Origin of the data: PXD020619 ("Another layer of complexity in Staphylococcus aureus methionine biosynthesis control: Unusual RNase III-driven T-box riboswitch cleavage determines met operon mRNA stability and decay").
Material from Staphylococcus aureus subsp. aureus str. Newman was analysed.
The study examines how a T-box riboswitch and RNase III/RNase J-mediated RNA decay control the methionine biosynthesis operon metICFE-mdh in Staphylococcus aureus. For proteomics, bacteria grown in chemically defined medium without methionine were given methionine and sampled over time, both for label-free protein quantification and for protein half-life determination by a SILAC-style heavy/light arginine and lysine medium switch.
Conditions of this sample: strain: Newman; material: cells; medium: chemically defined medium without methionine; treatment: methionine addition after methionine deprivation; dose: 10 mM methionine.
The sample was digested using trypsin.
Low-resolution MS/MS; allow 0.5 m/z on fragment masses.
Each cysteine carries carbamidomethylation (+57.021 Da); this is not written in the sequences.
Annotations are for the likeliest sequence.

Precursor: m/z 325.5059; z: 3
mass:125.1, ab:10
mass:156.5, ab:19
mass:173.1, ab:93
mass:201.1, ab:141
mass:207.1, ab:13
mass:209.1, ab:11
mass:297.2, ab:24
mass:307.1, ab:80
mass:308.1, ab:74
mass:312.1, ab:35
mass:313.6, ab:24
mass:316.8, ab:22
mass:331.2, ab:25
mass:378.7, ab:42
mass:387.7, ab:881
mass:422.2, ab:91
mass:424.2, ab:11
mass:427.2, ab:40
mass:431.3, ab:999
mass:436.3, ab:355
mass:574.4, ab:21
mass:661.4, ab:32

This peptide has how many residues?
Residues: 8.

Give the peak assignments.
| m/z | ion |
|---|---|
| 312.1 | y2 |
| 427.2 | y3 |
| 574.4 | y4 |
| 661.4 | y5 |
| 331.2 | y5^2 |
| 387.7 | y6^2 |
| 431.3 | y7^2 |
| 378.7 | y6-H2O^2 |
| 422.2 | y7-H2O^2 |
| 173.1 | a2 |
| 201.1 | b2 or b4^2 |

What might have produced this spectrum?
LSLSFDHR [0.99]

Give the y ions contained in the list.
y2, y3, y4, y5, y6 and y7.

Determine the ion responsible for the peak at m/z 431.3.
The ion y7^2 gives the peak at m/z 431.3; it corresponds to the last 7 residues (SLSFDHR), charge 2+.

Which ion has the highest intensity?
The ion observed at m/z 431.3 is y7^2. It represents the last 7 residues (SLSFDHR), charge 2+.

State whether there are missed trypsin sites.
Count: 0.